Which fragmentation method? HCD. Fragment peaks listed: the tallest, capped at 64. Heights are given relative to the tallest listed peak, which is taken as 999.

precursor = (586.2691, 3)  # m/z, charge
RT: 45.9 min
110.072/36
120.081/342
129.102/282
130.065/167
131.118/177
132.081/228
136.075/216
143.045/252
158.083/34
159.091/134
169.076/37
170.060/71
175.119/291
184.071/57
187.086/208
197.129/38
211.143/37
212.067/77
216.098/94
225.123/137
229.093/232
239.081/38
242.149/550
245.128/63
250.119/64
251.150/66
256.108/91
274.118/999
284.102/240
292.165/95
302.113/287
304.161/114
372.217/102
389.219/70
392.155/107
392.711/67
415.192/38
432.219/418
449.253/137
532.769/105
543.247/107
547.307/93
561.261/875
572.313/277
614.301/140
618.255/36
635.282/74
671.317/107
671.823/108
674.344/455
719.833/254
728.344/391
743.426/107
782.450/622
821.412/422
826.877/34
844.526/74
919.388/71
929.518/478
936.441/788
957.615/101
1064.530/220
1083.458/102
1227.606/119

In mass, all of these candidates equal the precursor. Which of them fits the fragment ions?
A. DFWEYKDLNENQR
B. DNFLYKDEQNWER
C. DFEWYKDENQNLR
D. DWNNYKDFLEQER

Which one? D, DWNNYKDFLEQER. Per candidate, the matched b and y ions number 1 for A, 2 for B, 1 for C and 15 for D.

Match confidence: secure
Fragment assignments: 274.118 a2 | 561.261 y4 | 936.441 y7 | 674.344 y5 | 821.412 y6 | 432.219 y3 | 728.344 y11++ | 120.081 imm(F) | 175.119 y1 | 302.113 b2 | 719.833 y11-NH3++ | 284.102 b2-H2O | 229.093 internal-NN | 1064.530 y8 | 136.075 imm(Y) | 614.301 y9++ | 159.091 imm(W) | 1227.606 y9 | 304.161 y2 | 671.823 y10++ isotope | 543.247 y4-H2O | 392.155 internal-NNY | 671.317 y10++ | 532.769 y8++ | 1083.458 b8 | 292.165 internal-YK | 415.192 y3-NH3